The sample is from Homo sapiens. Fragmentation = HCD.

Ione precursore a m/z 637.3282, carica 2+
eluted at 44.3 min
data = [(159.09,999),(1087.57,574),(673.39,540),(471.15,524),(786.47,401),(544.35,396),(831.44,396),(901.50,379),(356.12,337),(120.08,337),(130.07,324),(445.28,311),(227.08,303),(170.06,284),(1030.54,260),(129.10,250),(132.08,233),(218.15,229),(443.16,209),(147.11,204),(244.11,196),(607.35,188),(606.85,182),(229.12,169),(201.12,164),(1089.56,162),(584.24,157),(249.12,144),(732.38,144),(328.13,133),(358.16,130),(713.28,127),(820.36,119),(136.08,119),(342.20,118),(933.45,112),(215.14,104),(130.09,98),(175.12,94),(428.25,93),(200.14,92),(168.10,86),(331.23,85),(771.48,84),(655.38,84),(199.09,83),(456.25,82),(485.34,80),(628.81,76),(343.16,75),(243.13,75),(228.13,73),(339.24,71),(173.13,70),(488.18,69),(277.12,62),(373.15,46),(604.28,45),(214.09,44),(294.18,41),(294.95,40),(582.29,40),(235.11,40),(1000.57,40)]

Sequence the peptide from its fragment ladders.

In neutral form, the 2+ precursor at m/z 637.3282 has a mass of 1272.642 Da.

The y series is read from the C-terminus and starts from water plus a proton (19.018):
y1 147.11: +128.09 = K
y2 218.15: +71.04 = A
y3 331.23: +113.08 = L/I
y4 445.28: +114.05 = N
y5 544.35: +99.07 = V
y6 673.39: +129.04 = E
y7 786.47: +113.08 = L/I
y8 901.50: +115.03 = D
y9 1030.54: +129.04 = E
y10 1087.57: +57.03 = G
How far from the last y ion to MH+? 186.08 = W

b series, N-terminal residue first, counted from a proton (1.007):
b2 244.11: +243.10 = a gap that may be D + K, or D + Q, or E + N, or G + W (this step gives no order)
b3 373.15: +129.04 = E
b4 488.18: +115.03 = D

The assignment is WGEDLEVNIAK, and calculation gives its mass as 1272.635 Da. These steps cannot tell L from I.

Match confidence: 99%
Peak annotations: 129.10: y_1-H2O, 130.09: y_1-NH3, 147.11: y_1, 159.09: immonium W, 200.14: y_2-H2O, 201.12: y_2-NH3, 215.14: internal LE-CO, 218.15: y_2, 228.13: internal NI, 229.12: internal DL, 243.13: internal LE, 244.11: b_2, 331.23: y_3, 342.20: internal LEV, 343.16: internal EVN, 358.16: internal EDL, 373.15: b_3, 428.25: y_4-NH3, 445.28: y_4, 456.25: internal LEVN, 488.18: b_4, 544.35: y_5, 628.81: parent-NH3 2+, 655.38: y_6-H2O, 673.39: y_6, 786.47: y_7, 901.50: y_8, 1030.54: y_9, 1087.57: y_10